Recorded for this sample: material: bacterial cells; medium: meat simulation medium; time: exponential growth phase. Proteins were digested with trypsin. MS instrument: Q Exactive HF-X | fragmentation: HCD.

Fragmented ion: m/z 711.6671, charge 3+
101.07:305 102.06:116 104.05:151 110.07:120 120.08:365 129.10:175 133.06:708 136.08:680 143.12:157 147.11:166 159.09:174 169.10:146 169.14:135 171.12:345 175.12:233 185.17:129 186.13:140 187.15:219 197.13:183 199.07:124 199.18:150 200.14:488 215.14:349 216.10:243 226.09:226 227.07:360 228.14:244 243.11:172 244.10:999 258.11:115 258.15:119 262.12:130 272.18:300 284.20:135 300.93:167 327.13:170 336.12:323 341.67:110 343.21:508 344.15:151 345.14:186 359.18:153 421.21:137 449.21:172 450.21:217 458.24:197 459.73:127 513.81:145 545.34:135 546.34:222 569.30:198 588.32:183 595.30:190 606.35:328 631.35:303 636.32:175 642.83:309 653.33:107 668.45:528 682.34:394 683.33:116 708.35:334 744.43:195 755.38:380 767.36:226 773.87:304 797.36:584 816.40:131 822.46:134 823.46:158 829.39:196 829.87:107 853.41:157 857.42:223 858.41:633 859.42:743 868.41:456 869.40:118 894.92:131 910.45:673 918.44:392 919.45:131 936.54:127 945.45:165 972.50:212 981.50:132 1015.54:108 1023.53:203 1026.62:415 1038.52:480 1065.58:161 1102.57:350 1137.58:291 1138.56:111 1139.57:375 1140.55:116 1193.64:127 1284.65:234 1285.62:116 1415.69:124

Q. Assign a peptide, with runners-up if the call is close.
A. DQTNQMMFNLLDSHDAPR (prob. 0.99)

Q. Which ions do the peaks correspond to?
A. 244.10 = b(2)+ | 910.45 = y(8)+ | 797.36 = y(7)+ | 343.21 = y(3)+ | 682.34 = y(6)+ | 120.08 = imm(F) | 227.07 = b(2)-NH3+ | 708.35 = y(12)++ | 642.83 = y(11)++ | 101.07 = imm(Q) | 773.87 = y(13)++ | 272.18 = y(2)+ | 1137.58 = y(10)+ | 216.10 = a(2)+ | 1284.65 = y(11)+ | 175.12 = y(1)+ | 226.09 = b(2)-H2O+ | 1023.53 = y(9)+ | 569.30 = y(10)++ | 458.24 = y(4)+ | 829.39 = y(14)-NH3++ | 595.30 = y(5)+ | 345.14 = b(3)+ | 327.13 = b(3)-H2O+ | 945.45 = y(16)++ | 104.05 = imm(M) | 894.92 = y(15)++ | 1415.69 = y(12)+ | 110.07 = imm(H) | 341.67 = y(6)++
Likely co-fragmented peptide: VALTGLTMAENFR/2 at m/z 711.88, with 171.12 = b(2)+ | 284.20 = b(3)+ | 636.32 = y(5)+ | 767.36 = y(6)+ | 868.41 = y(7)+ | 981.50 = y(8)+ | 1038.52 = y(9)+ | 1139.57 = y(10)+